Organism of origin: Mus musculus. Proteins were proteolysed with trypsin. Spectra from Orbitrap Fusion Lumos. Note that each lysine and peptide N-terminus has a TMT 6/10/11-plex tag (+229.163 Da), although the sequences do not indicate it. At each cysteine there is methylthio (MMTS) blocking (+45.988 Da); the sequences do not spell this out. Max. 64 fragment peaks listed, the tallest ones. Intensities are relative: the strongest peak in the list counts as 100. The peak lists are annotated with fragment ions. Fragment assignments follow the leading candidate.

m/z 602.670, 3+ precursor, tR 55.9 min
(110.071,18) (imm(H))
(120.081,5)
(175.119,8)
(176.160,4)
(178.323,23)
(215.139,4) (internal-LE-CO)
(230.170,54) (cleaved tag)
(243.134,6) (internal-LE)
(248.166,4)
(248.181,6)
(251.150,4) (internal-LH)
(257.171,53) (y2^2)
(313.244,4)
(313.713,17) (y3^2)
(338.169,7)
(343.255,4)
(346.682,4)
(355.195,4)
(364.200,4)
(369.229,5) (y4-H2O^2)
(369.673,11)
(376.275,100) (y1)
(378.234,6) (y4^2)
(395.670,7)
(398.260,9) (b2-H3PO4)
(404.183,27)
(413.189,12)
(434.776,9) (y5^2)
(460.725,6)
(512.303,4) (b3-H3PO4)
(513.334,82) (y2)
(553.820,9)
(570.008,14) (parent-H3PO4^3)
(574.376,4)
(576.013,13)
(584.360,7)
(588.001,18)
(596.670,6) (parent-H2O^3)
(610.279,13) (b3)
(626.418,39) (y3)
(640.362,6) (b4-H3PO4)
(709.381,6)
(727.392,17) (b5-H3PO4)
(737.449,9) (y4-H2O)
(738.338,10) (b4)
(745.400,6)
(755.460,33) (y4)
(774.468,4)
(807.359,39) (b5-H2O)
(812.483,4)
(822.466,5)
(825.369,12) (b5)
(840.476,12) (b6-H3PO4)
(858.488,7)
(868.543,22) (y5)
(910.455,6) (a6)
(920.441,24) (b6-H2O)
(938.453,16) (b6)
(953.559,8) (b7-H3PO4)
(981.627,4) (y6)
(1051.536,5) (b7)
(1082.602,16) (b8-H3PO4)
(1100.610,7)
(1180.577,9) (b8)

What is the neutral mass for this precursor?
1804.988 Da = 3 × (m/z − 1.00728).

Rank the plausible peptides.
S[Phospho]VNQSLLELHK
Assignment confidence: 0.99

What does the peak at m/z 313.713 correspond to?
Identity of m/z 313.713: y3^2 - the last 3 residues (LHK), charge 2+.

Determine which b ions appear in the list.
b3, b4, b5, b6, b7 and b8.